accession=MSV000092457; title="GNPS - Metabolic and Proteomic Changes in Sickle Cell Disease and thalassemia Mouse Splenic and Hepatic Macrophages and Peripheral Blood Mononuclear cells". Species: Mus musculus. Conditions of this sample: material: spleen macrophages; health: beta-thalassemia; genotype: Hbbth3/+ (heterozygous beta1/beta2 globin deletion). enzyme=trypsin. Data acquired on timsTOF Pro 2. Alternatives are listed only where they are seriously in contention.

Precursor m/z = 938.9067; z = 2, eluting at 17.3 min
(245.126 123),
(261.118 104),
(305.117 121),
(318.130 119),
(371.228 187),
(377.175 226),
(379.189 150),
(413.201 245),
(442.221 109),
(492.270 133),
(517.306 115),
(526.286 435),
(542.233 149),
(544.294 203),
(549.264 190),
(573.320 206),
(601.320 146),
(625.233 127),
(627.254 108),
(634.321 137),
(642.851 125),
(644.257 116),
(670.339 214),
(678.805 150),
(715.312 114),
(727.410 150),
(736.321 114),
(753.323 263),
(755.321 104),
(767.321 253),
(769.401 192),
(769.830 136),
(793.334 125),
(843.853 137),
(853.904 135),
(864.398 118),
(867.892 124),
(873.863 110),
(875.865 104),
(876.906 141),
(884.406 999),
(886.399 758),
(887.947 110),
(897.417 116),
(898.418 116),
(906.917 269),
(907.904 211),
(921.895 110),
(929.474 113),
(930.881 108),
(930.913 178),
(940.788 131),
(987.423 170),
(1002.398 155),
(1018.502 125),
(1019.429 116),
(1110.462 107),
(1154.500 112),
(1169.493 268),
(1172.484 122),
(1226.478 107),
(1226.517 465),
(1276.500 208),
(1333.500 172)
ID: ITESIGC(cam)VM(diox)TGM(ox)TADSR 0.40
Neutral mass: 1875.799 Da
Identified fragments: y3 377.175, y5 549.264, y7 753.323, y11 1276.500, y12 1333.500, y14^2 767.321, b5 544.294, b6 601.320, y2-NH3 245.126, y16-NH3^2 873.863, b4-H2O 413.201, b5-H2O 526.286, int. TES 318.130